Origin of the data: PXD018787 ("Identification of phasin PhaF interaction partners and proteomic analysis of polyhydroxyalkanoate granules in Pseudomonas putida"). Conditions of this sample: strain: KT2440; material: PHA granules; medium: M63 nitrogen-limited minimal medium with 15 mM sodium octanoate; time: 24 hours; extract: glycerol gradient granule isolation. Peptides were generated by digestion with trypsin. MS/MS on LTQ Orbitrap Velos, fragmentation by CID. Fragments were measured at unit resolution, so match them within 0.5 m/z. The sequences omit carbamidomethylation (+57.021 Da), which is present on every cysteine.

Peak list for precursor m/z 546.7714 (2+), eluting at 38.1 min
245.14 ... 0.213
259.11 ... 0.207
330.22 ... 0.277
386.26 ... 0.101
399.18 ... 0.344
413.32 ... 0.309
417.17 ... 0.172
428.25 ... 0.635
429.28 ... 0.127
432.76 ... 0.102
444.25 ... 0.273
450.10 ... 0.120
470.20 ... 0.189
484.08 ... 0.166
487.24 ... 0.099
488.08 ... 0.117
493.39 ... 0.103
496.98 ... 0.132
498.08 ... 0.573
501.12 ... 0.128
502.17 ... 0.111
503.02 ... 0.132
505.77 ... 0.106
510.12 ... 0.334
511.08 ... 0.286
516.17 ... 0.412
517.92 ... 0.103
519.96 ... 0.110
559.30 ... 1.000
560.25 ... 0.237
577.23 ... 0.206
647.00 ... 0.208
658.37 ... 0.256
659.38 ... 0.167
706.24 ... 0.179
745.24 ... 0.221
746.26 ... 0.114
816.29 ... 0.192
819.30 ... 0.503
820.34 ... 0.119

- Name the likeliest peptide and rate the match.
  EM[Oxidation]ASVMPLAK
Confidence: very high

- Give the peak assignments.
  428.25 y4
559.30 y5
658.37 y6
259.11 b2-18
417.17 b4-18
516.17 b5-18
429.28 y4 isotope
560.25 y5 isotope

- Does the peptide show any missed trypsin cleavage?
  None were missed.

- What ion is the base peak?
  The peak at m/z 559.30 is the ion y5, which here means the last 5 residues (MPLAK), charge 1+.